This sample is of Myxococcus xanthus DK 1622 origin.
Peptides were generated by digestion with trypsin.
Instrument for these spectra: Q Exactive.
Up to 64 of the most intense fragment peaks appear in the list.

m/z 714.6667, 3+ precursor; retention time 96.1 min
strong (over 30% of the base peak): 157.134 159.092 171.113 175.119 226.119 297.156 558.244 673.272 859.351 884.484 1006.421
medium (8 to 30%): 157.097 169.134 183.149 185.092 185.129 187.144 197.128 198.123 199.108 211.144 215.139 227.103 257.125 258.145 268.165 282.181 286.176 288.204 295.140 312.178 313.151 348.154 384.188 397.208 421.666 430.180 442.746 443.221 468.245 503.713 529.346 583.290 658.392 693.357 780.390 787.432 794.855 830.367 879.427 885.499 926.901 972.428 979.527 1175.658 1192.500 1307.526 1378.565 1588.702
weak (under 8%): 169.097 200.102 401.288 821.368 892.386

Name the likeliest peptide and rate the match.
AVSPQAPIADWFWDDMHR [99%]

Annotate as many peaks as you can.
- int SP-CO, 157.10
- int IA-CO, 157.13
- imm W, 159.09
- int AP, 169.10
- b2, 171.11
- y1, 175.12
- int PI-CO, 183.15
- int SP, 185.09
- int IA, 185.13
- int PQ-CO, 198.12
- int QA, 200.10
- int PI, 211.14
- int PQ, 226.12
- b3, 258.15
- int API, 282.18
- int SPQ-H2O, 295.14
- int PQA, 297.16
- y2, 312.18
- int SPQ, 313.15
- int SPQA, 384.19
- int PIAD, 397.21
- y6-NH3(2+), 421.67
- y6(2+), 430.18
- y3, 443.22
- y7(2+), 503.71
- y4, 558.24
- int PIADW, 583.29
- y5, 673.27
- y12(2+), 794.86
- y13-H2O(2+), 821.37
- y13(2+), 830.37
- y6, 859.35
- y7, 1006.42
- y8, 1192.50
- y9, 1307.53
- y10, 1378.57
- y12, 1588.70